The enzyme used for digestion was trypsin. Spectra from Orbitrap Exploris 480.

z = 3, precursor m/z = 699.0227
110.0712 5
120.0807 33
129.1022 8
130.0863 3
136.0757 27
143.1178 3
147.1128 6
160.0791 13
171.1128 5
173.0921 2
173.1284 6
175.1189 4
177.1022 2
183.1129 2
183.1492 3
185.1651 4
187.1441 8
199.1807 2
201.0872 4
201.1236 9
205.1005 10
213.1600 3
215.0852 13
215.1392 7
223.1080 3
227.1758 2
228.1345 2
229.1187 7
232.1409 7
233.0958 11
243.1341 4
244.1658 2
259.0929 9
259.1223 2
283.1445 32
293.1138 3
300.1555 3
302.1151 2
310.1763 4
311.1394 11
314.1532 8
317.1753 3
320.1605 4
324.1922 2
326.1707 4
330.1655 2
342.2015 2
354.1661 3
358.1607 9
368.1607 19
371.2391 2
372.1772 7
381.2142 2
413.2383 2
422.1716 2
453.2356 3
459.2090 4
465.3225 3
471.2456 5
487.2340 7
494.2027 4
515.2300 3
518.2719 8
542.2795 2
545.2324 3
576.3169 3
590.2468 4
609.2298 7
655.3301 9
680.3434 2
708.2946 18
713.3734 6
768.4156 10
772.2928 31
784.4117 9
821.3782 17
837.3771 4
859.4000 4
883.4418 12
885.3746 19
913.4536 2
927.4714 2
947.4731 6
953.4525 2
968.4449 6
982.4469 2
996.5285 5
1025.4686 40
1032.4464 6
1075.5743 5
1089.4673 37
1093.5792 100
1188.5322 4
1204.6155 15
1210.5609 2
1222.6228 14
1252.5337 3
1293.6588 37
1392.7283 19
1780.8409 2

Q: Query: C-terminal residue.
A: K, that is, lysine.

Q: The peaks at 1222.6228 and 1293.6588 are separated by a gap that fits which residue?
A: Gap 71.0360: alanine (A), residue mass 71.0371.

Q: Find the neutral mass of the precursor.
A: A neutral mass of 2094.046 Da follows from (m/z − 1.00728) × 3.

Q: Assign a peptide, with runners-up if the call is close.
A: MTVEEIVAEPLDIHHAYK (confident, 99%)

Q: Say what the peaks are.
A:
m/z 147.1128: y1
m/z 310.1763: y2
m/z 381.2142: y3
m/z 518.2719: y4
m/z 655.3301: y5
m/z 768.4156: y6
m/z 883.4418: y7
m/z 996.5285: y8
m/z 1093.5792: y9
m/z 1222.6228: y10
m/z 1293.6588: y11
m/z 1392.7283: y12
m/z 233.0958: b2
m/z 590.2468: b5
m/z 129.1022: y1-H2O
m/z 130.0863: y1-NH3
m/z 1075.5743: y9-H2O
m/z 1204.6155: y10-H2O
m/z 215.0852: b2-H2O
m/z 314.1532: b3-H2O
m/z 205.1005: a2
m/z 300.1555: int(VAE)
m/z 324.1922: int(EIV-H2O)
m/z 326.1707: int(PLD)
m/z 330.1655: int(TVE)
m/z 342.2015: int(EIV)
m/z 354.1661: int(EEI-H2O)
m/z 358.1607: int(VEE)
m/z 372.1772: int(EEI)
m/z 413.2383: int(EIVA)
m/z 459.2090: int(TVEE)
m/z 471.2456: int(VEEI)
m/z 576.3169: int(PLDIH)
m/z 713.3734: int(PLDIHH)
m/z 110.0712: imm(H)
m/z 136.0757: imm(Y)

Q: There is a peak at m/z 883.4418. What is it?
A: The peak at m/z 883.4418 belongs to y7, i.e. the last 7 residues (DIHHAYK), charge 1+.

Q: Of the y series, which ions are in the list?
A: y1, y2, y3, y4, y5, y6, y7, y8, y9, y10, y11 and y12.

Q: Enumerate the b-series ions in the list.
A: b2 and b5.